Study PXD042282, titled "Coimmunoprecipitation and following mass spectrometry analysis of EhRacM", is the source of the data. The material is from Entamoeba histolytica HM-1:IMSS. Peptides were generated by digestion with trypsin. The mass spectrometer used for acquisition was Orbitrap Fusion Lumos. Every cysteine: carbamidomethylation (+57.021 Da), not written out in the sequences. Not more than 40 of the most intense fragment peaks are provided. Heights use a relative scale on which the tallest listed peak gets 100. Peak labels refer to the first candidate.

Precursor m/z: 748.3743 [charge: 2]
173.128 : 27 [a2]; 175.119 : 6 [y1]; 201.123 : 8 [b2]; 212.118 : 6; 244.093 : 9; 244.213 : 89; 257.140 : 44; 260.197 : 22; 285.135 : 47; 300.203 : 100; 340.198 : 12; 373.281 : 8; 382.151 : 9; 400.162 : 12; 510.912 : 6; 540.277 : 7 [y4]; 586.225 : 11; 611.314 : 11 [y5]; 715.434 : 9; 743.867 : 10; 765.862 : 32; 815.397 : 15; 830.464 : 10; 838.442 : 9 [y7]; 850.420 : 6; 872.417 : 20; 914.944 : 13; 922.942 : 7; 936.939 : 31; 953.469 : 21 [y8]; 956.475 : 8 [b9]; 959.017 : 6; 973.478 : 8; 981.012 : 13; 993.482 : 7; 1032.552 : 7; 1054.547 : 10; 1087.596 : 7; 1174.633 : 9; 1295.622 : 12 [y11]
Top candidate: SIDNLDNLATTYR (99%)
Modified residues: none; Formula: C63H102N18O24; Monoisotopic mass: 1494.7314 Da; Error: +1.7 ppm; Share of listed intensity explained: 15%; Bonds covered: 6 of 12; Organism: Entamoeba histolytica; Measured neutral mass: 1494.734 Da; Order not shown by the fragments: S1-I2, D3-L5, N7-L8, T10-Y12